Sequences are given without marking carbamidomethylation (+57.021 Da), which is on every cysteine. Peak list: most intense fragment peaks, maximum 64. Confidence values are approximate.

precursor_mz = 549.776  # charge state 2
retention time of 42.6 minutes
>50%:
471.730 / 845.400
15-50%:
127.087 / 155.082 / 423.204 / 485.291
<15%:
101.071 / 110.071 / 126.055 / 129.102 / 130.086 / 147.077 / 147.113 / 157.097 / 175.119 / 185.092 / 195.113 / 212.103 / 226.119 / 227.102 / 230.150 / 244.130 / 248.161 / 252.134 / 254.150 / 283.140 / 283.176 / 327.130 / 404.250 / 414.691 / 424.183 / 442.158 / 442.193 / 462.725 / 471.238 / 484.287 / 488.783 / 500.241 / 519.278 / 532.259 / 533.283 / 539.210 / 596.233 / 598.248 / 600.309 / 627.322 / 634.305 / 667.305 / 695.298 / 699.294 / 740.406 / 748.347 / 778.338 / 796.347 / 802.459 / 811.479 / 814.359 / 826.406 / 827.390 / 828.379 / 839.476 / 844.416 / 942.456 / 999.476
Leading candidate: VGPPNDN[Deamidated]GVTK 0.99
PTMs: deamidation on N7
Molecular formula: C46H75N13O18
Bond coverage: 9 of 10
Residues the ladder does not order: G8-V9
Identified fragments: 147.11 y1; 248.16 y2; 404.25 y4; 519.28 y5; 634.31 y6; 748.35 y7; 845.40 y8; 423.20 y8^2; 942.46 y9; 471.73 y9^2; 999.48 y10; 500.24 y10^2; 157.10 b2; 254.15 b3; 695.30 b7; 130.09 y1-NH3; 230.15 y2-H2O; 827.39 y8-H2O; 828.38 y8-NH3; 414.69 y8-NH3^2; 462.73 y9-H2O^2; 129.10 a2; 667.31 a7; 127.09 int(GP-CO); 155.08 int(GP); 195.11 int(PP); 212.10 int(PN); 252.13 int(GPP); 327.13 int(PND); 424.18 int(PPND); 442.16 int(PNDN[Deamidated]); 539.21 int(PPNDN[Deamidated]); 596.23 int(PPNDN[Deamidated]G); 598.25 int(PNDN[Deamidated]GV)

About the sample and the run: Organism: Homo sapiens. The technique used to fragment the peptides was HCD.